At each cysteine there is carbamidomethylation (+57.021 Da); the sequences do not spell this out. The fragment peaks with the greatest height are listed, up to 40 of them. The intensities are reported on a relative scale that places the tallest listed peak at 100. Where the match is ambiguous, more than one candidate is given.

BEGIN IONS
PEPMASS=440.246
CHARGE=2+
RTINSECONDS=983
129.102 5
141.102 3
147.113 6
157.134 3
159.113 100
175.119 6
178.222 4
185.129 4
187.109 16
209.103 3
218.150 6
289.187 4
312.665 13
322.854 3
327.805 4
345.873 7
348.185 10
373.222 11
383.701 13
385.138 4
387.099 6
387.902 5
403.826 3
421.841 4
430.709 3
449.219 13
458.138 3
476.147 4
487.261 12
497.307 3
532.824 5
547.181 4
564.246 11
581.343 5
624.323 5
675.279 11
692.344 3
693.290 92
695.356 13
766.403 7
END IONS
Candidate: IAAHNPTR
Match confidence: almost certain
Mods: none
Calculated monoisotopic mass: 878.4722 Da
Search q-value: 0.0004
Source protein: Protein tweety homolog 2 (Ttyh2, Q3TH73)
Species: Mus musculus
Observed mass: 878.477 Da
Residues the ladder does not order: P6-T7
Ion assignments:
y7(2+) 383.70
y5(2+) 312.67
y6 695.36
y4 487.26
y3 373.22
y6(2+) 348.19
y7 766.40
y1 175.12
y5 624.32
b2 185.13
a2 157.13
Looks chimeric with: SVEDCAAK (2+), giving y1 147.11, b2 187.11, y2 218.15, y3 289.19, y4 449.22, y5 564.25, y6 693.29

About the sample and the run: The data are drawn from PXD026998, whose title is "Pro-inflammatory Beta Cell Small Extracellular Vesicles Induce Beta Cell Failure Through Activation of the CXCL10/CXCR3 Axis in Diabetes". The sample was taken from Mus musculus. Experimental condition: strain: MIN6; material: small extracellular vesicles from beta cells. Protease for the digest: trypsin. The mass spectrometer used was Orbitrap Fusion Lumos, with HCD as the fragmentation method.